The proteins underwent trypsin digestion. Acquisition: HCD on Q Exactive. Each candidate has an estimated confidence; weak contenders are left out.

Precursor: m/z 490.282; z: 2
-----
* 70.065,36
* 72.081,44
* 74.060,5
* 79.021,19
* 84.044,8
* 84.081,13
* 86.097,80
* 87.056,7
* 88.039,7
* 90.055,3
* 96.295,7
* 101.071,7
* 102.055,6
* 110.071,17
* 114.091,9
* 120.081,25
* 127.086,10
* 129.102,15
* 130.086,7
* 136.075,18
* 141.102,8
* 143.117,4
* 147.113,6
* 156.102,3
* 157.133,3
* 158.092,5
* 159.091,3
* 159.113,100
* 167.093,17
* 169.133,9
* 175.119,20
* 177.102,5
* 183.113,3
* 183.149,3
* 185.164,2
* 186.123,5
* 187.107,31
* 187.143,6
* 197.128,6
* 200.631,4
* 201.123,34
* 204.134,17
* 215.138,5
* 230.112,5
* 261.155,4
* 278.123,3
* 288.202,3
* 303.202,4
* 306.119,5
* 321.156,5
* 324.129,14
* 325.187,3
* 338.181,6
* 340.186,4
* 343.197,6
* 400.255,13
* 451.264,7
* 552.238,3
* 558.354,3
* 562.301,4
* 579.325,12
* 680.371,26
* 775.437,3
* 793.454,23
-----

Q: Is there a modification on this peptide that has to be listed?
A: No, none to report.

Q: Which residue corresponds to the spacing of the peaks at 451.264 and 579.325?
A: Gap of 128.061 observed, consistent with residue mass 128.059 for glutamine (Q).

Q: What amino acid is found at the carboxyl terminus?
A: Arginine [R].

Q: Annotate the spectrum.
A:
72.081  imm(V)
74.060  imm(T)
84.044  imm(Q-NH3)
86.097  imm(L/I)
101.071  imm(Q)
136.075  imm(Y)
158.092  y1-NH3+
159.113  a2+
175.119  y1+
187.107  b2+
187.143  internal-LT-CO
197.128  internal-LT-H2O
215.138  internal-LT
230.112  internal-TQ
321.156  y2-NH3+
325.187  internal-LTQ-H2O
338.181  y2+
343.197  internal-LTQ
451.264  y3+
562.301  y4-NH3+
579.325  y4+
680.371  y5+
775.437  y6-H2O+
793.454  y6+

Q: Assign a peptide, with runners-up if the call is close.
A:
- SVLTQLYR - confident